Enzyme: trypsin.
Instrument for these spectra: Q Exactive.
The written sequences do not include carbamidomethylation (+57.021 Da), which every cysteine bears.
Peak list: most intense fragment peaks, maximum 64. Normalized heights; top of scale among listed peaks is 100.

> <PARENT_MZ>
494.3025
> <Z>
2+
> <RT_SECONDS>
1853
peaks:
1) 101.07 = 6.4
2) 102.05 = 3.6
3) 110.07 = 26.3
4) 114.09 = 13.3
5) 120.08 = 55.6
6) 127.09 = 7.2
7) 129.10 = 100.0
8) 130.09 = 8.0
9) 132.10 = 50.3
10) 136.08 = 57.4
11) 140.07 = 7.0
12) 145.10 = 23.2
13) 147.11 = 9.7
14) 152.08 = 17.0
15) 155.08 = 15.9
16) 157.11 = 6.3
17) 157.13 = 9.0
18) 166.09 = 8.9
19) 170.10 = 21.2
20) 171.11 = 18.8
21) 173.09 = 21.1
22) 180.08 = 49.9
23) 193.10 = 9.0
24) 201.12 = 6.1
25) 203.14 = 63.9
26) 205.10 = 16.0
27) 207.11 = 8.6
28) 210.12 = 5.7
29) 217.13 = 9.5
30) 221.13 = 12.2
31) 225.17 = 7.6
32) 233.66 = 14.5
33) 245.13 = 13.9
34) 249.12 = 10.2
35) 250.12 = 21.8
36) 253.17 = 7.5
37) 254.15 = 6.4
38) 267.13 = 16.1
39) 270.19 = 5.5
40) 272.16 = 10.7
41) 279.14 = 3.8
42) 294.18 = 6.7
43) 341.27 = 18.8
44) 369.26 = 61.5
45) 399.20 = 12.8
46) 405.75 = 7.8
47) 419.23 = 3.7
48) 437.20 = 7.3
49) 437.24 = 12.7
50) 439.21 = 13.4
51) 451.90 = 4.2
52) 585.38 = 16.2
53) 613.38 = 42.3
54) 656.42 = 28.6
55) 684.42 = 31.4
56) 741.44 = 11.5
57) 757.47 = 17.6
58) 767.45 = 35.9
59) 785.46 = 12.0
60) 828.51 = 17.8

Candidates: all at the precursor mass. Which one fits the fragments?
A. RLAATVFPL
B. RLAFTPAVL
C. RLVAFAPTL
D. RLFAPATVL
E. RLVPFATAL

RLVPFATAL, choice E. b and y ions that find a matching peak: 2 for A, 2 for B, 3 for C, 2 for D and 8 for E.

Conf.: 0.99
Annotated peaks: 114.09: y1-H2O, 120.08: imm. F, 132.10: y1, 203.14: y2, 233.66: b4^2, 253.17: b2-NH3, 270.19: b2, 341.27: a3, 369.26: b3, 585.38: a5, 613.38: b5, 656.42: a6, 684.42: b6, 757.47: a7, 767.45: b7-H2O, 785.46: b7